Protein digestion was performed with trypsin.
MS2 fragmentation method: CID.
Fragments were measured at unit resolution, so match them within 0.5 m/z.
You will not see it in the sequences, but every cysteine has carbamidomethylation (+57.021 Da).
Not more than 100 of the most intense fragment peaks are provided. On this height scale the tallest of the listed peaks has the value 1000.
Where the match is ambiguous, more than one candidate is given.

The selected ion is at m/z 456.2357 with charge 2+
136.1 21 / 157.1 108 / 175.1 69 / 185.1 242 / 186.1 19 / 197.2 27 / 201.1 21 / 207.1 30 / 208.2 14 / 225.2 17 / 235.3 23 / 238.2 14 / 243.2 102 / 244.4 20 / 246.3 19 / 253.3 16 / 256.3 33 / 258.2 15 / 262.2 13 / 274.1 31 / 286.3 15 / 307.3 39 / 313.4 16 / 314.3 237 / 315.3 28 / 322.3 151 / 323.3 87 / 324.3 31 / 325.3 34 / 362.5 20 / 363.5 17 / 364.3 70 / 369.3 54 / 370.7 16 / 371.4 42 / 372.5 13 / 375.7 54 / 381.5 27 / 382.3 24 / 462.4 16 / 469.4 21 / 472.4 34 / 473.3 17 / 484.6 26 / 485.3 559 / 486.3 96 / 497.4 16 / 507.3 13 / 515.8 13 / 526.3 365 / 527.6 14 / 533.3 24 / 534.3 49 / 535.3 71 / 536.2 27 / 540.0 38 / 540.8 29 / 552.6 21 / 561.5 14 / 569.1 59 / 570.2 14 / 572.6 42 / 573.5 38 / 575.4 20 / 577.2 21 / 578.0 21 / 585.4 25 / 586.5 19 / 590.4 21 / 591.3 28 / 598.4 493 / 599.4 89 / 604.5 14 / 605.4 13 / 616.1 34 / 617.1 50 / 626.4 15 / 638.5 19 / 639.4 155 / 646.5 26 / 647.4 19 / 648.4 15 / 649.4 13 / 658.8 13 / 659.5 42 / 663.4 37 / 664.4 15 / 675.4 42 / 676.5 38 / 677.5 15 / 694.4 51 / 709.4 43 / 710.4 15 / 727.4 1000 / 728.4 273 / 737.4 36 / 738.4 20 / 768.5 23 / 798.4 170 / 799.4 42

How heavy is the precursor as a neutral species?
Mass (neutral) 910.457 Da, computed as (m/z − 1.00728) × 2.

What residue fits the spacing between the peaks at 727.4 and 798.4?
It works out to 71.0, which fits alanine (A) (residue mass 71.0).

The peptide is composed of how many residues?
7 residues.

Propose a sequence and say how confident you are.
LAELYM[Oxidation]R
How sure: 99%
Alternative assignments: none in contention

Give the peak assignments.
- y1, 175.1
- y2, 322.3
- y3, 485.3
- y4, 598.4
- y5, 727.4
- y6, 798.4
- b2, 185.1
- b3, 314.3
- b5, 590.4
- b6, 737.4
- y1-H2O or a2, 157.1
- Imm-Y, 136.1
- y3 13C, 486.3
- y4 13C, 599.4
- y5 13C, 728.4
- b6 13C, 738.4
- y6 13C, 799.4